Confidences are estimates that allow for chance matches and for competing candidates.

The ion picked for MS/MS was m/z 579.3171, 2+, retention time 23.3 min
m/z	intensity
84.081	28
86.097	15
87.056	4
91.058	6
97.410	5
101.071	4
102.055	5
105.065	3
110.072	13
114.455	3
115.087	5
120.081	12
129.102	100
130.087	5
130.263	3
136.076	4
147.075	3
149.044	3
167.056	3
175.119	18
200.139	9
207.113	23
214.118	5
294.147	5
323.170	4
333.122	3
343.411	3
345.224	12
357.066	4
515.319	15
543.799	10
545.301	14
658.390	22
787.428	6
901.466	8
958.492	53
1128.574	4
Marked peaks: y9 at 958.492, immonium K-17 at 84.081, y6 at 658.390, y1 at 175.119, immonium L/I at 86.097, y5 at 545.301, y3 at 345.224, y10(2+) at 543.799, b2 at 200.139, y8 at 901.466, y7 at 787.428, immonium E at 102.055, immonium N at 87.056
Call: AKGNELAEGIR (0.99)
Formula: C48H84N16O17
Error: -0.3 ppm
Cleavages seen: 8 of 10
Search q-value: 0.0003

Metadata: Proteins were cut into peptides with trypsin. Fragment spectra were generated by HCD and measured on Q Exactive.